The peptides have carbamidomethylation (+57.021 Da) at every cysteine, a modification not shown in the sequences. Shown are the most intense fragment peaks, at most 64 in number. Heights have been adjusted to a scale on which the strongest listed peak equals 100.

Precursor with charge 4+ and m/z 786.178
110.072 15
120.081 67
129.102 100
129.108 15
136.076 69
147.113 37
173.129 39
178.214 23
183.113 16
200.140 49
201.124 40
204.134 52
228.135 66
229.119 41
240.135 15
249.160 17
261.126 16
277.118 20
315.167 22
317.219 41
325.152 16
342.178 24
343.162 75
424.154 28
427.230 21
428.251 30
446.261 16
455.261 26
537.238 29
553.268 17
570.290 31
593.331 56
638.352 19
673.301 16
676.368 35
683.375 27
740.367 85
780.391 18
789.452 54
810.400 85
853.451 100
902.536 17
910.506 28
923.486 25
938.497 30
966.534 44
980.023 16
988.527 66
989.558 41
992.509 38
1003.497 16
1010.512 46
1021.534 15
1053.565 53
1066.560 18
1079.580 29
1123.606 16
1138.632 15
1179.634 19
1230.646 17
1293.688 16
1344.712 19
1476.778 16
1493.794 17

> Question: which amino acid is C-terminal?
Lysine, written K.

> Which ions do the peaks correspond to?
120.081 [immonium F], 129.102 [y1-H2O], 147.113 [y1], 200.140 [int. NI-CO], 201.124 [a2], 204.134 [y2], 228.135 [int. NI], 229.119 [b2], 261.126 [int. LM[Oxidation]], 277.118 [int. FE], 315.167 [a3], 317.219 [y3], 325.152 [b3-H2O], 342.178 [int. NIN], 343.162 [b3], 424.154 [int. M[Oxidation]FE], 427.230 [y7^2], 428.251 [y4-H2O], 446.261 [y4], 455.261 [int. NINI], 537.238 [int. LM[Oxidation]FE], 553.268 [b5-NH3], 570.290 [b5], 593.331 [y5], 638.352 [int. PPKSDL], 676.368 [y6-CH4SO], 683.375 [b6], 740.367 [y6], 780.391 [b7-NH3], 789.452 [y7-CH4SO], 853.451 [y7], 902.536 [y8-CH4SO], 910.506 [b8], 966.534 [y8], 980.023 [b18-NH3^2], 988.527 [b18^2], 989.558 [y9-CH4SO], 1021.534 [b9-NH3], 1053.565 [y9], 1079.580 [b20-H2O^2]

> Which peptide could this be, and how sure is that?
LDNININIQKPPKSDLGDISILM[Oxidation]FEIGK (very high)

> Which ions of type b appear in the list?
b2, b3, b5, b6, b8 and b18.

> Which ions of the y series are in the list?
y1, y2, y3, y4, y5, y6, y7, y8 and y9.